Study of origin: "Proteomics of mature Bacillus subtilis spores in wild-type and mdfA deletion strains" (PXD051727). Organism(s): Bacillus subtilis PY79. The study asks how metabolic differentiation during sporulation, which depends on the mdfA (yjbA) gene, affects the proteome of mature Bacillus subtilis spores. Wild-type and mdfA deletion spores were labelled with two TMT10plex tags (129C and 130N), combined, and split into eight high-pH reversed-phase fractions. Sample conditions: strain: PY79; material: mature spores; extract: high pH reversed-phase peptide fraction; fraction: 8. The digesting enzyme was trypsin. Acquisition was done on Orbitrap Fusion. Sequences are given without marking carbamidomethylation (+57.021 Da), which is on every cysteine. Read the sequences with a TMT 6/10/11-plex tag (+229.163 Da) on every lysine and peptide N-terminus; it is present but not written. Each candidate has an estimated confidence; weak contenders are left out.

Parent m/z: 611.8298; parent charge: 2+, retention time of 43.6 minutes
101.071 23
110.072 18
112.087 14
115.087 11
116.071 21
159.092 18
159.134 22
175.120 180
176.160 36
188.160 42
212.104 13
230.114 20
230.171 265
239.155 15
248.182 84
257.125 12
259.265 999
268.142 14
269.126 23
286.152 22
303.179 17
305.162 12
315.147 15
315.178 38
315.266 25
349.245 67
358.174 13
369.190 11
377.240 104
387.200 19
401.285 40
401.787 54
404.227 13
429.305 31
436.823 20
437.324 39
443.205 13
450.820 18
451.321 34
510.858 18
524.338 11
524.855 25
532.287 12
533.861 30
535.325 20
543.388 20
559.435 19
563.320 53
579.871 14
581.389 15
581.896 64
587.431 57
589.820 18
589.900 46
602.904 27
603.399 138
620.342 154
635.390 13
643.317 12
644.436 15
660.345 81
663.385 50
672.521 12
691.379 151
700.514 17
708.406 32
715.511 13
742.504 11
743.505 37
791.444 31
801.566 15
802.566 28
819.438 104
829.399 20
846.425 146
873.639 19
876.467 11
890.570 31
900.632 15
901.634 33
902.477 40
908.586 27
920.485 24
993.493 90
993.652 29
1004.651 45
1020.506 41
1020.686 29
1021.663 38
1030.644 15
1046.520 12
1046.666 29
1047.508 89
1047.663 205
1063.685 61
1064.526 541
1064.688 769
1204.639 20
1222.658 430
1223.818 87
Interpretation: FWGAQTQR - very high
Mods: only the fixed ones; Precursor error: -0.6 ppm; Bond coverage: 7 of 7; Taxon: Bacillus subtilis; Order not fixed by the main ion series: none
Peak assignments:
  175.120 y1
  303.179 y2
  404.227 y3
  532.287 y4
  660.345 y6
  846.425 y7
  377.240 b1
  563.320 b2
  620.342 b3
  691.379 b4
  819.438 b5
  920.485 b6
  286.152 y2-NH3
  387.200 y3-NH3
  643.317 y6-NH3
  829.399 y7-NH3
  902.477 b6-H2O
  349.245 a1
  535.325 a2
  663.385 a4
  791.444 a5
  1222.658 prec
  101.071 immonium Q
  112.087 immonium R-NH3
  159.092 immonium W
  230.171 whole tag